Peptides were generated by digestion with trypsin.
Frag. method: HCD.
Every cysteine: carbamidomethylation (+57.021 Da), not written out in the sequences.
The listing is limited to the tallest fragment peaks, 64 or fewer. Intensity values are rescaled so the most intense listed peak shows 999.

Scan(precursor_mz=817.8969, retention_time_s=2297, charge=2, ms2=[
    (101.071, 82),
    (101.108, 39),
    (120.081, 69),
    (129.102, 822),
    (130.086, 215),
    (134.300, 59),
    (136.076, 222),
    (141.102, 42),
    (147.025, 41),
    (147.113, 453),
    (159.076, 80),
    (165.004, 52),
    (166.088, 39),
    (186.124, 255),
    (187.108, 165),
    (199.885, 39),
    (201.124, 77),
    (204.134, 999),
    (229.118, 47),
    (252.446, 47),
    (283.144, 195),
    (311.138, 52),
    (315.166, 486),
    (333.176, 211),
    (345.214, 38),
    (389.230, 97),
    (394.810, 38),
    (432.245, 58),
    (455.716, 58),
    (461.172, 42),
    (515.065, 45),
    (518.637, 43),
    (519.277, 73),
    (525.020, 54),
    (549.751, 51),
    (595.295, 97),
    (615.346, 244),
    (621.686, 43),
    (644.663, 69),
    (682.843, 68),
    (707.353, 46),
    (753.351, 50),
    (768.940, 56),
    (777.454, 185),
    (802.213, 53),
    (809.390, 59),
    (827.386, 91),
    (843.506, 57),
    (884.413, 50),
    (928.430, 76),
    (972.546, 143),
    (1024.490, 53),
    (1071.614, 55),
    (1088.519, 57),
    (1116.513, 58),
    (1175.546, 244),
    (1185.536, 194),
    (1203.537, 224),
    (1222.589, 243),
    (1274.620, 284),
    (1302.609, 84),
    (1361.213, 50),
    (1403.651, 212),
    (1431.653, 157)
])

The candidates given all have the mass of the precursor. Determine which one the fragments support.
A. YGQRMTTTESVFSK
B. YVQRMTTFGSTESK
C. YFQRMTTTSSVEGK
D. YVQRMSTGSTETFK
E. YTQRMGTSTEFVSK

The answer is C.

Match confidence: 0.99
Fragment ions: imm. Q (101.071), imm. K (101.108), imm. F (120.081), y1-18 (129.102), y1-17 (130.086), imm. Y (136.076), y1 (147.113), y2-18 (186.124), y2-17 (187.108), VE-28 internal (201.124), y2 (204.134), VE internal (229.118), a2 (283.144), b2 (311.138), y3-18 (315.166), y3 (333.176), y4 (432.245), b7-18^2 (455.716), y5 (519.277), b9-18^2 (549.751), b4 (595.295), y7 (707.353), p-17^2 (809.390), b6 (827.386), b7 (928.430), a9 (1088.519), b9 (1116.513), a10 (1175.546), b10-18 (1185.536), b10 (1203.537), a11 (1274.620), b11 (1302.609), a12 (1403.651), b12 (1431.653)